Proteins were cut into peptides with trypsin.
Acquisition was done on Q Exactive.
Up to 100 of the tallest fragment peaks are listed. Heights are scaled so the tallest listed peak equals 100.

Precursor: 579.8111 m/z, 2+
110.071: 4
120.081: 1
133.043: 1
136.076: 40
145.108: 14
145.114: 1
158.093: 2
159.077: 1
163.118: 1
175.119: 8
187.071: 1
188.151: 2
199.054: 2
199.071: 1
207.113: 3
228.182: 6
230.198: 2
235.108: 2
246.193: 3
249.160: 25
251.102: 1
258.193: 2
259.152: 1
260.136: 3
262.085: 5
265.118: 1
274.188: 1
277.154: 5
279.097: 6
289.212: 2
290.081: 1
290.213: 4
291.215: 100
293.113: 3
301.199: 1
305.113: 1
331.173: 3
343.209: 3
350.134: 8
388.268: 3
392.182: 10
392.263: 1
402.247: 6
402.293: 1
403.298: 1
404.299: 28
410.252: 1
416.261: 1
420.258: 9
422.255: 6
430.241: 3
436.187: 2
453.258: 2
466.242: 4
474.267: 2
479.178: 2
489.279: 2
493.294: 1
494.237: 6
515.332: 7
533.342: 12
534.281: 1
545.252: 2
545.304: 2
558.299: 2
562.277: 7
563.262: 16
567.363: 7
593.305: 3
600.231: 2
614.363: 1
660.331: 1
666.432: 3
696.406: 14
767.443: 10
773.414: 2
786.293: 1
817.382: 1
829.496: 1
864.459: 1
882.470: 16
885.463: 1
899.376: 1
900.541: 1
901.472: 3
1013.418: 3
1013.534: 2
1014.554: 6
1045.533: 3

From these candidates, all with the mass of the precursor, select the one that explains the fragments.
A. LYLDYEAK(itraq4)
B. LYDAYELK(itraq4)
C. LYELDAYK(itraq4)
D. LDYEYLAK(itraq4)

B (LYDAYELK(itraq4)).

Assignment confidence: 0.99
Peaks accounted for:
  291.215 y1
  404.299 y2
  533.342 y3
  696.406 y4
  767.443 y5
  882.470 y6
  1045.533 y7
  277.154 b2
  392.182 b3
  274.188 y1-NH3
  515.332 y3-H2O
  864.459 y6-H2O
  249.160 a2
  159.077 internal DA-CO
  187.071 internal DA
  207.113 internal AY-CO
  235.108 internal AY
  251.102 internal YD-CO
  265.118 internal YE-CO
  279.097 internal YD
  293.113 internal YE
  350.134 internal YDA
  479.178 internal DAYE
  136.076 imm Y
  145.108 cleaved tag